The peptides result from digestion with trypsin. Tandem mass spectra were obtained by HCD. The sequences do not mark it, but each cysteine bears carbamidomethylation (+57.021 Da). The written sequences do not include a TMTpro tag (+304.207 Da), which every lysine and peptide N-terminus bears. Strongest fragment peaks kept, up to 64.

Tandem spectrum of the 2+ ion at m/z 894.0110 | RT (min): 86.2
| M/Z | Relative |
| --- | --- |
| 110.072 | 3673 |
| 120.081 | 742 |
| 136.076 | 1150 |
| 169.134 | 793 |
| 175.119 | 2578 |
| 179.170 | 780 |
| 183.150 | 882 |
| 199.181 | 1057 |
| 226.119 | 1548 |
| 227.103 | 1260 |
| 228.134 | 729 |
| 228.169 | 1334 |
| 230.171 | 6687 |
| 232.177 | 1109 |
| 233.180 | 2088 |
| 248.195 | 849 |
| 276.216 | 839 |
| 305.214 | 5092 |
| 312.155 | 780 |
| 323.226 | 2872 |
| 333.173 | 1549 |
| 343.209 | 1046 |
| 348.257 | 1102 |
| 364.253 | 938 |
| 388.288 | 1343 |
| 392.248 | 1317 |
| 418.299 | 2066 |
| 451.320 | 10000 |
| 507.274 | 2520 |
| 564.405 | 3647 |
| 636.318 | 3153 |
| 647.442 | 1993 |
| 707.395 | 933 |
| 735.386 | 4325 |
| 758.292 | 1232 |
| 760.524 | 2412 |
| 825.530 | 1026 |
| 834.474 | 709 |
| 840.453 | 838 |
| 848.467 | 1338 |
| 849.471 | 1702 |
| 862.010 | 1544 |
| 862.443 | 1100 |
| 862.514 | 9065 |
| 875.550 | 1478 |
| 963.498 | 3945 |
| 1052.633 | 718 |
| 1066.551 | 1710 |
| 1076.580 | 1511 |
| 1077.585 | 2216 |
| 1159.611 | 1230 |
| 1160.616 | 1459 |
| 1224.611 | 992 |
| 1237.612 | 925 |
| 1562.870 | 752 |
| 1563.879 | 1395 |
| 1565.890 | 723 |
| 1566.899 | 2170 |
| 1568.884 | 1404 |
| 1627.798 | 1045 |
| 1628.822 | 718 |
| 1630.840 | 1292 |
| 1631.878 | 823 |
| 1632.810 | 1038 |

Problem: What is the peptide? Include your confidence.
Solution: SDEVIDLM[Oxidation]IK [0.99]

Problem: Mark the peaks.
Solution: 305.214 tag ion, 364.253 a1, 392.248 b1, 451.320 y1, 507.274 b2, 564.405 y2, 636.318 b3, 647.442 y3-CH4SO, 707.395 a4, 735.386 b4, 760.524 y4-CH4SO, 848.467 b5, 862.010 precursor-CH4SO^2+, 875.550 y5-CH4SO, 963.498 b6, 1052.633 y6, 1076.580 b7, 1159.611 b8-CH4SO, 1160.616 b8-CH4SO M+1

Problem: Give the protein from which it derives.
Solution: PHD finger protein 10 (PHF10, Q8WUB8, Homo sapiens), residues 143 to 152.

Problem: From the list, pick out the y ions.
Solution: y1, y2 and y6.